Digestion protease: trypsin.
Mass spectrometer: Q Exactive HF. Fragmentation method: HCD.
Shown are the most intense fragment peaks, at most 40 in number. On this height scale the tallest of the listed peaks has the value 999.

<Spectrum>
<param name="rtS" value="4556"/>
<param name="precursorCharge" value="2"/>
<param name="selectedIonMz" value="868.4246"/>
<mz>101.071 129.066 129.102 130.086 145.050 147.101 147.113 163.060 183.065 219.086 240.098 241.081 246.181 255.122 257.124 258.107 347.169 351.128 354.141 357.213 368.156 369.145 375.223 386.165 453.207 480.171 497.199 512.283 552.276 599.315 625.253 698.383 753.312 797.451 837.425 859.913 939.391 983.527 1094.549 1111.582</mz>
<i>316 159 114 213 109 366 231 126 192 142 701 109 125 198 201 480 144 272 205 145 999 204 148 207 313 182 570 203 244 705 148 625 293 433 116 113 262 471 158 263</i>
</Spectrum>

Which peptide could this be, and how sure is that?
* [-17.0265]-QQQEQQWVVSHEVK (prob. 99%)

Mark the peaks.
147.113 (y1) | 246.181 (y2) | 375.223 (y3) | 512.283 (y4) | 599.315 (y5) | 698.383 (y6) | 797.451 (y7) | 983.527 (y8) | 1111.582 (y9) | 240.098 (b2) | 368.156 (b3) | 497.199 (b4) | 625.253 (b5) | 753.312 (b6) | 939.391 (b7) | 129.102 (y1-H2O) | 130.086 (y1-NH3) | 357.213 (y3-H2O) | 351.128 (b3-NH3) | 480.171 (b4-NH3) | 859.913 (precursor-NH3(2+)) | 257.124 (internal QQ) | 258.107 (internal QE) | 354.141 (internal SHE) | 386.165 (internal QQE) | 453.207 (internal VSHE) | 101.071 (immonium Q)